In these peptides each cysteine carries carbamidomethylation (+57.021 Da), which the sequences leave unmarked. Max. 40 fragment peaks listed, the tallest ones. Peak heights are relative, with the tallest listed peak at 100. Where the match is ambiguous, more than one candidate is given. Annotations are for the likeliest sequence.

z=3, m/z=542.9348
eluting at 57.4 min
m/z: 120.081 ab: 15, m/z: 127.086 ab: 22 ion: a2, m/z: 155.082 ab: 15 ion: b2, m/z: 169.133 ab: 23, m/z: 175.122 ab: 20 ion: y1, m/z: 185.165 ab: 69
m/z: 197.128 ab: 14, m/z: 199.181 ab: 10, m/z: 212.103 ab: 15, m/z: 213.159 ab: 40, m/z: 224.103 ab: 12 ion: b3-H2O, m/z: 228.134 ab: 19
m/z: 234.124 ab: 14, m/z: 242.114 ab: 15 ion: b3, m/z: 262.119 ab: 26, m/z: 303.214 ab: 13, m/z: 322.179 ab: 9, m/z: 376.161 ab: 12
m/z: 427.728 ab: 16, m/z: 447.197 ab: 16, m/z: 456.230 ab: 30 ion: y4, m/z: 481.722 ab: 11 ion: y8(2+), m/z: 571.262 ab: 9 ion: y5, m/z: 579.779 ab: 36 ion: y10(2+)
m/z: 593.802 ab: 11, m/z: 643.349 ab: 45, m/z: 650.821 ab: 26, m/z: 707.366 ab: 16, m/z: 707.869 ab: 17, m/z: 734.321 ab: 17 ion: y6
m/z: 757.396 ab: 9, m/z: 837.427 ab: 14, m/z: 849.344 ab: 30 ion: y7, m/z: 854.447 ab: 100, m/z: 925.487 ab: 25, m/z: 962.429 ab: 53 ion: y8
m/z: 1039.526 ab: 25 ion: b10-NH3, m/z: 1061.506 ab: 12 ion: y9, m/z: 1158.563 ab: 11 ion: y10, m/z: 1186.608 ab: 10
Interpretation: GPSLNPVLDYDHGSR (confidence 0.99)
PTMs: none
Calculated mass: 1625.7798 Da
Mass error: +1.7 ppm
Source protein: Matrin-3 (MATR3, P43243)
Residues: 193-207
Taxon: Homo sapiens
Probably co-isolated: VLINFNAPNPQDRK, charge 3, m/z 542.63; its peaks: 213.16 = b2; 303.21 = y2; 643.35 = y5; 757.40 = y6; 854.45 = y7; 925.49 = y8

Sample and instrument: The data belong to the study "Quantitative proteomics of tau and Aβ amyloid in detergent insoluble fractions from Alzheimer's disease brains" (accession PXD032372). Sample origin: Homo sapiens. 1% sarkosyl extraction of frontal cortex, 100,000g pellet, trypsin or Lys-N digestion, stable isotope labelled standards, label-free LC-MS/MS on Orbitrap. Conditions of this sample: material: frontal cortex; clinical group: Alzheimer's disease. Digestion of the proteins employed trypsin. Which instrument and fragmentation? Orbitrap Eclipse and HCD.